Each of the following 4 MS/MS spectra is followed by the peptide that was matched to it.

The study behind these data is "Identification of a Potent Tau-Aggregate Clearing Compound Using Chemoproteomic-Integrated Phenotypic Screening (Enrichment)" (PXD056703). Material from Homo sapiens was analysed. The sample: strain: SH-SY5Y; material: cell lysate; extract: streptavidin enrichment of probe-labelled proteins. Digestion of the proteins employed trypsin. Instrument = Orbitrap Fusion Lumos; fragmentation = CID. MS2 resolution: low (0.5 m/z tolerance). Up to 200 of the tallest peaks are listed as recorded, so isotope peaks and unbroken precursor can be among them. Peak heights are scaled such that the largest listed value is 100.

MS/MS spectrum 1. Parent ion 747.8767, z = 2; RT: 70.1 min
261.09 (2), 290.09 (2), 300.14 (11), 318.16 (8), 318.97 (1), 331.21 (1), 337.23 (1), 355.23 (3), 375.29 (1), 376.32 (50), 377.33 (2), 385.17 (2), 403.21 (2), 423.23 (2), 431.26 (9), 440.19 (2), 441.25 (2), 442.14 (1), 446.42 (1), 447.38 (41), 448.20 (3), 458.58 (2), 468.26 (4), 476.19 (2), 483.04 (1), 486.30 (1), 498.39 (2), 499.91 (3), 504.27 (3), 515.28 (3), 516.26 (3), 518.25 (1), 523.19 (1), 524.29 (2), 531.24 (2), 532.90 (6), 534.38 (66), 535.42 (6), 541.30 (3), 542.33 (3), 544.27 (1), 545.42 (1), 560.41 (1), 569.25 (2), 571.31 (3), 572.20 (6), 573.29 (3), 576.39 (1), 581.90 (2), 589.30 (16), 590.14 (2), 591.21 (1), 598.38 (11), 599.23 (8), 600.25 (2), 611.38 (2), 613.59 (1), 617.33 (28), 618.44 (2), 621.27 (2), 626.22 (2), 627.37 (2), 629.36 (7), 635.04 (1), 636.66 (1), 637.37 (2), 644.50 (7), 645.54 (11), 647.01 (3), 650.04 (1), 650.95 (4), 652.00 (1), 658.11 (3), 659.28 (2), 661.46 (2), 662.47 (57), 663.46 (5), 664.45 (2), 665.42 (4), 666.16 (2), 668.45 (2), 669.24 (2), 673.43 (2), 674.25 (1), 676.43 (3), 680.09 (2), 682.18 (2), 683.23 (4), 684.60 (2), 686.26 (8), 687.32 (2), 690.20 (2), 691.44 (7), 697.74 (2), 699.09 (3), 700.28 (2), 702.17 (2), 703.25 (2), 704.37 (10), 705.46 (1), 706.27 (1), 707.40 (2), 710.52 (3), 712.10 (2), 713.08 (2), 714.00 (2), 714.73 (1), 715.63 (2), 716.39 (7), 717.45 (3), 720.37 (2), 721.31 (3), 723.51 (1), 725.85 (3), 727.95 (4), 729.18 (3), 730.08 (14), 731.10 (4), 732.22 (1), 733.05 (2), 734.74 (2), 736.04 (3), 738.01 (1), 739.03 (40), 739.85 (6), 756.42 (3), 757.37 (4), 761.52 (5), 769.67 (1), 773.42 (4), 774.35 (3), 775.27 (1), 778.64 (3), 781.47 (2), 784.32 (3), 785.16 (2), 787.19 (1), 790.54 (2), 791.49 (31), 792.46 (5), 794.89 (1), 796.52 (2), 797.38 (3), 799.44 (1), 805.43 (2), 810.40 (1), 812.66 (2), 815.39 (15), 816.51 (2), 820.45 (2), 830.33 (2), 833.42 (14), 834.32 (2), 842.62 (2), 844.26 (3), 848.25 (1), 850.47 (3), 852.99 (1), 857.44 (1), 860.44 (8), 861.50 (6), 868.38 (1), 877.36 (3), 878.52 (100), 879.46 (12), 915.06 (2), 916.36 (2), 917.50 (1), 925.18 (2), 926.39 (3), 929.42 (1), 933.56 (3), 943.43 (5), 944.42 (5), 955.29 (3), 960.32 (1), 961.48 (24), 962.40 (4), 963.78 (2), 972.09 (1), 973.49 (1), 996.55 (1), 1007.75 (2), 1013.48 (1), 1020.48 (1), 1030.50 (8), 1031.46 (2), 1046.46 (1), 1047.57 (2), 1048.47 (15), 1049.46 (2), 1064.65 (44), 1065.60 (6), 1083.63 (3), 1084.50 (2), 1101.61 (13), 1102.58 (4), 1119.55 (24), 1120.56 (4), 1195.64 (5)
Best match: LGEMWSEQSAK[TMT6plex]
Est. probability: 0.99
Other candidates: none found
PTMs: a TMT 6/10/11-plex tag on K11
Share of listed intensity explained: 62%
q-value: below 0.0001
Protein's organism: Homo sapiens
Ions assigned: b3 = 300.14, y1 = 376.32, y1 M+1 = 377.33, b4 = 431.26, y2 = 447.38, y2 M+1 = 448.20, y3 = 534.38, y3 M+1 = 535.42, a5 or y8-H2O^2 = 589.30, y8^2 = 598.38, b5 = 617.33, b5 M+1 = 618.44, y4 = 662.47, y4 M+1 = 663.46, b6 = 704.37, b6 M+1 = 705.46, parent-H2O^2 = 739.03, y5 = 791.49, y5 M+1 = 792.46, b7-H2O = 815.39, b7-H2O M+1 = 816.51, b7 = 833.42, b7 M+1 = 834.32, y6 = 878.52, y6 M+1 = 879.46, b8-H2O = 943.43, b8 = 961.48, b8 M+1 = 962.40, b9-H2O = 1030.50, y7-NH3 = 1047.57, b9 = 1048.47, b9 M+1 = 1049.46, y7 = 1064.65, y7 M+1 = 1065.60, b10-H2O = 1101.61, b10 = 1119.55, b10 M+1 = 1120.56, y8 = 1195.64

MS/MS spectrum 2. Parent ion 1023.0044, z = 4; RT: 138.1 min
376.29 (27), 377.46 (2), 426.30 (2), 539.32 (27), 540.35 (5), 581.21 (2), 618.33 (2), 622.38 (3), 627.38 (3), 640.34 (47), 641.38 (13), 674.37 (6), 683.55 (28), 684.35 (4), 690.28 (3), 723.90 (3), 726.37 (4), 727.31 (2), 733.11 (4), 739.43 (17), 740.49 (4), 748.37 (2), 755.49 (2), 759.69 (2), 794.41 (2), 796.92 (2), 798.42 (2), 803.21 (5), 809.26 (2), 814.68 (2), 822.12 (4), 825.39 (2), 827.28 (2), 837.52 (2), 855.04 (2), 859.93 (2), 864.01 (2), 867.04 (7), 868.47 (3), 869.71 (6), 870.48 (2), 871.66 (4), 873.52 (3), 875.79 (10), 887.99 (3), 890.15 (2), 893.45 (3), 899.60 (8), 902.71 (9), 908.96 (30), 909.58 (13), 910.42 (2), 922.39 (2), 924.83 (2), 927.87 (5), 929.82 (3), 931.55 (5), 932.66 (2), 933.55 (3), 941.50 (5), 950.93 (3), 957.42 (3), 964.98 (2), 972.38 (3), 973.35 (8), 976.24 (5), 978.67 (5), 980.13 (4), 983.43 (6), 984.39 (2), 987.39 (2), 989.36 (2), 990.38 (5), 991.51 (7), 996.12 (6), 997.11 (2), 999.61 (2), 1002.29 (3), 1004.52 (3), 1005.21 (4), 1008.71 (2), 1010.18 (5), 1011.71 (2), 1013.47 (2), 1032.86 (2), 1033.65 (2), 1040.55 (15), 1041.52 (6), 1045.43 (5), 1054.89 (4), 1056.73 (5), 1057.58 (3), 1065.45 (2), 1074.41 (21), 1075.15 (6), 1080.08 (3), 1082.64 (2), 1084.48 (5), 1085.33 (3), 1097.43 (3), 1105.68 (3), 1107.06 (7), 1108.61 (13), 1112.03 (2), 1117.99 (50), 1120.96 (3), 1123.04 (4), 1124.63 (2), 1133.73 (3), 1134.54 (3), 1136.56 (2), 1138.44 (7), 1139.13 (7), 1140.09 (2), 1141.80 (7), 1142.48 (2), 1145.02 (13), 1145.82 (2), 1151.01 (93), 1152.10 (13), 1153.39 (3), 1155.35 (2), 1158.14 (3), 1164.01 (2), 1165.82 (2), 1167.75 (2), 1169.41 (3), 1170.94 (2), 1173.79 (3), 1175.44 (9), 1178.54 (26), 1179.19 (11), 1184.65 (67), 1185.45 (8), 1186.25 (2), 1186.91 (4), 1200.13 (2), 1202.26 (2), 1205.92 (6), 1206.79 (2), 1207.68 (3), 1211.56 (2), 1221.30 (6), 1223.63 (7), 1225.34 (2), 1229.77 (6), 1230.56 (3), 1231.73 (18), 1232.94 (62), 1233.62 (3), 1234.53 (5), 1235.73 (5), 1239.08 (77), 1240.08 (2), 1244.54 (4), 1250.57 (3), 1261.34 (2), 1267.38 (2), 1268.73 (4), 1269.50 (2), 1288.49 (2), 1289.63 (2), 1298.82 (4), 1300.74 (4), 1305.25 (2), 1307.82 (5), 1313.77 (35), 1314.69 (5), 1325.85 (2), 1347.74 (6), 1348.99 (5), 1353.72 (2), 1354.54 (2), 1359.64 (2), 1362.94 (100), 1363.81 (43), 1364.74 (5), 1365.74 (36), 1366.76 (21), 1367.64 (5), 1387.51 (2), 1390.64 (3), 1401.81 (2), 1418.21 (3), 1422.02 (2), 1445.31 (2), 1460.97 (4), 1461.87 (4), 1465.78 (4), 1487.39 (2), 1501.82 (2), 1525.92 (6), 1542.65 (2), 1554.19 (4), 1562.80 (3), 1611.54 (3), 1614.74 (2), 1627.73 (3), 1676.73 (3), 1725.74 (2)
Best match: GHGFITPADGGPDIFLHISDVEGEYVPVEGDEVTYK[TMT6plex]
Est. probability: 0.99
Other candidates: none found
PTMs: a TMT 6/10/11-plex tag on K36
Share of listed intensity explained: 44%
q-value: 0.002
Protein's organism: Homo sapiens
Ions assigned: y1 = 376.29, y1 M+1 = 377.46, y2 = 539.32, y2 M+1 = 540.35, y3-H2O = 622.38, y3 = 640.34, y3 M+1 = 641.38, y10^2 or b20^3 = 683.55, y4 = 739.43, y4 M+1 = 740.49, b25^3 = 875.79, b26^3 = 908.96, y6 = 983.43, y6 M+1 = 984.39, y7 = 1040.55, y7 M+1 = 1041.52, b21^2 or b31^3 = 1074.41, b32^3 = 1117.99, b33^3 = 1151.01, y19^2 = 1179.19, b34^3 = 1184.65, b24^2 = 1231.73, y9 = 1268.73, y10-H2O = 1347.74, b26^2 = 1362.94, y10 = 1365.74, y10 M+1 = 1366.76

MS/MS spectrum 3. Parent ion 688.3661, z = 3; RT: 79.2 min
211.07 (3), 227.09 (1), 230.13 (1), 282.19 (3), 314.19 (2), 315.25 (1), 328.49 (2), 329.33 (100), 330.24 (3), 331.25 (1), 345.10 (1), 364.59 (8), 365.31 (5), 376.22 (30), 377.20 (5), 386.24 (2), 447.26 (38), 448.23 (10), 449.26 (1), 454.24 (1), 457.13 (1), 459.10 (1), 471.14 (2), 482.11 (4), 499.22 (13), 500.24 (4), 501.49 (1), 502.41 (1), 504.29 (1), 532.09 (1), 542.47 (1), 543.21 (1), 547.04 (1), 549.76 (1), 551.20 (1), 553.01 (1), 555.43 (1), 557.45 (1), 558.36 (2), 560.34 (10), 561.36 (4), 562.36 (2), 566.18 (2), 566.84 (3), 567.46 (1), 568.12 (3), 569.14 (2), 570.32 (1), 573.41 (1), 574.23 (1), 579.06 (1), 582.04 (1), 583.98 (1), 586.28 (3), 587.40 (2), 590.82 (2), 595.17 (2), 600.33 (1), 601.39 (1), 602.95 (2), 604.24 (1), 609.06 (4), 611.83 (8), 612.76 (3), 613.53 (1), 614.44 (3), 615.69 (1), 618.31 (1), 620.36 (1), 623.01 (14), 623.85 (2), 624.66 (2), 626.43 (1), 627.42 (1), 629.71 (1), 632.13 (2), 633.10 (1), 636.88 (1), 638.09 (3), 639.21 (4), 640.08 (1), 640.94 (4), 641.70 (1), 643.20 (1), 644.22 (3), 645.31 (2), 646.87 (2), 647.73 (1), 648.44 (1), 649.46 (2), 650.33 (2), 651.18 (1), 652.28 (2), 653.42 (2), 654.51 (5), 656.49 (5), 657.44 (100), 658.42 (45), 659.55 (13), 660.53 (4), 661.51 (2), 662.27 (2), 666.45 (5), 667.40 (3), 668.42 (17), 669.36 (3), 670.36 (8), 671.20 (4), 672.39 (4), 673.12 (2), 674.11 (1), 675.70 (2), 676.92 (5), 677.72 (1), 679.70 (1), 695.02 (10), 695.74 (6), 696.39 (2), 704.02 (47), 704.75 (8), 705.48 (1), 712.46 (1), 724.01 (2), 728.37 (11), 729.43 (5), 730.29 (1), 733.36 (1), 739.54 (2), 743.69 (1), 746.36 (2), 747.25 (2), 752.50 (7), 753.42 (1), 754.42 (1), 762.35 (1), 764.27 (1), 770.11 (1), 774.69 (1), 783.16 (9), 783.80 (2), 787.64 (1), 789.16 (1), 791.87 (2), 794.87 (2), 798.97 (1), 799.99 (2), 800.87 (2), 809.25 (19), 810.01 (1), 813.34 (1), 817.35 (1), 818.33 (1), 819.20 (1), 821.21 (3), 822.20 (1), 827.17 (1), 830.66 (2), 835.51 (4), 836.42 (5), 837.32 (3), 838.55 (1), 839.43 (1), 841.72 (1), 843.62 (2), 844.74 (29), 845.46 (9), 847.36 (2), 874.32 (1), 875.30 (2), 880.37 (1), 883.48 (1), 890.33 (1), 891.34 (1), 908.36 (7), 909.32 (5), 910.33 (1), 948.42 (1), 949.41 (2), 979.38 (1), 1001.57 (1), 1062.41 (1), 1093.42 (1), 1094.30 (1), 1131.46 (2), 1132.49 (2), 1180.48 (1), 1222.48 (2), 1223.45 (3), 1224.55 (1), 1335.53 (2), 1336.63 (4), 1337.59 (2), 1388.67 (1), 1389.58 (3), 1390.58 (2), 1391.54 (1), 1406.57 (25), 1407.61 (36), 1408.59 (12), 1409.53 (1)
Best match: IISNASC[Carbamidomethyl]TTNC[Carbamidomethyl]LAPLAK[TMT6plex]
Est. probability: 0.99
Other candidates: none found
PTMs: carbamidomethylation on C7, carbamidomethylation on C11 and a TMT 6/10/11-plex tag on K17
Share of listed intensity explained: 58%
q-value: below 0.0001
Protein's organism: Homo sapiens
Ions assigned: y4^2 = 329.33, y5^2 or b7-H2O^2 = 364.59, y1 = 376.22, y1 M+1 = 377.20, y2 = 447.26, y2 M+1 = 448.23, b5 = 499.22, b5 M+1 = 500.24, y3 = 560.34, y3 M+1 = 561.36, b6 = 586.28, b11^2 = 611.83, y4 = 657.44, y4 M+1 = 658.42, b12^2 = 668.42, b13-H2O^2 = 695.02, b13^2 = 704.02, y5 = 728.37, y5 M+1 = 729.43, y11^2 = 739.54, b7 = 746.36, y12^2 = 783.16, b15^2 or y13-H2O^2 = 809.25, b16^2 = 844.74, b12 = 1335.53, b13-NH3 = 1389.58, b13-NH3 M+1 = 1390.58, b13 = 1406.57

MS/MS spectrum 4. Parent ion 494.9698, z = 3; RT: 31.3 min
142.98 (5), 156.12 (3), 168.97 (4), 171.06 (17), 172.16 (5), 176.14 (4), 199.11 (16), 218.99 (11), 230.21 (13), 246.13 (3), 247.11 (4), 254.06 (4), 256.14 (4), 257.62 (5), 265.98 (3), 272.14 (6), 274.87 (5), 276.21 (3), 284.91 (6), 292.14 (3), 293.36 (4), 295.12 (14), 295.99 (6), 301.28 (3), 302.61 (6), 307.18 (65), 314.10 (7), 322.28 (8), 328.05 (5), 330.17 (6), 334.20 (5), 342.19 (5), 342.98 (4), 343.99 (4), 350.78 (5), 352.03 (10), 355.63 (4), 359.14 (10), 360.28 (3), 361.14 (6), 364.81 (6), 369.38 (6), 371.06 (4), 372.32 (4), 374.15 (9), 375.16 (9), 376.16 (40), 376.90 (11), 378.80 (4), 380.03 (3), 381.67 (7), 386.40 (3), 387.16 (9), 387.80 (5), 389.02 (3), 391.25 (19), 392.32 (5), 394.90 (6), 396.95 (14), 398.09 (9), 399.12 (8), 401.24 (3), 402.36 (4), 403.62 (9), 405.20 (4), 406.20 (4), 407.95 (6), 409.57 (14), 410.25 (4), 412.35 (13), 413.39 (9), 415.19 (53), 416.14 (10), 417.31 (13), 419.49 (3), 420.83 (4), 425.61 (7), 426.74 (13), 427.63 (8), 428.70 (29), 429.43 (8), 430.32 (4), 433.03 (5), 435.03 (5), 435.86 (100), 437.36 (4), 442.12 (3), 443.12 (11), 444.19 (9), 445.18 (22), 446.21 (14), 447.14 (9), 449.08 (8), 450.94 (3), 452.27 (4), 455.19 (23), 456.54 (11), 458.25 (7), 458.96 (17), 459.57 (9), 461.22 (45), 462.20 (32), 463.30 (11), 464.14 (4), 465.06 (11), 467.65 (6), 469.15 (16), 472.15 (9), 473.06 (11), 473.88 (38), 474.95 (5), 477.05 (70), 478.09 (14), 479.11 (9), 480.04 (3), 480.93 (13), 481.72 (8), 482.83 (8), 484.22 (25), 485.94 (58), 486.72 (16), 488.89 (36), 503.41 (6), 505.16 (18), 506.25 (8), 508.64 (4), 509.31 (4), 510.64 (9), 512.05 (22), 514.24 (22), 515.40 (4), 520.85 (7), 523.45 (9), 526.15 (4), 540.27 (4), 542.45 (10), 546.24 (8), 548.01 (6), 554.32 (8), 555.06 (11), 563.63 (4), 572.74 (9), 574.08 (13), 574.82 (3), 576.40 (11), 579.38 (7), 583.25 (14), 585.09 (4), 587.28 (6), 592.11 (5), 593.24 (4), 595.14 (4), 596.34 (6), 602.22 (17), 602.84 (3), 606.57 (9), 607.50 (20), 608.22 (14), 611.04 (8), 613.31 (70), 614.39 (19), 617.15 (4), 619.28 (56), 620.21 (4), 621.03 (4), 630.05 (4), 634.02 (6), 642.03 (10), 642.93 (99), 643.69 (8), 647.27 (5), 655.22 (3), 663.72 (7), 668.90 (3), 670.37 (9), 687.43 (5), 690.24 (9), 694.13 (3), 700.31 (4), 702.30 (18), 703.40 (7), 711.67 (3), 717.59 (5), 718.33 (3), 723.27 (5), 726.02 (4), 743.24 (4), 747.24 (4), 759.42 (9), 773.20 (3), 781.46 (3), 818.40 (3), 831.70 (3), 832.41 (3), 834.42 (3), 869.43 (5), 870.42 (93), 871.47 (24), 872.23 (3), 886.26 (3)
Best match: VVGK[TMT6plex]PAQLGTQR
Est. probability: 0.99
Other candidates: none found
PTMs: a TMT 6/10/11-plex tag on K4
Share of listed intensity explained: 29%
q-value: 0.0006
Protein's organism: Homo sapiens
Ions assigned: a2 = 171.06, b2 = 199.11, b3 = 256.14, b4^2 = 307.18, y7^2 or y3-NH3 = 387.16, b6^2 = 391.25, y8^2 = 435.86, b7^2 = 455.19, y4 = 461.22, parent-H2O^3 = 488.89, b8^2 = 512.05, b4 = 613.31, y10^2 = 642.93, y6 = 702.30, y6 M+1 = 703.40, b6 = 781.46, y8 = 870.42, y8 M+1 = 871.47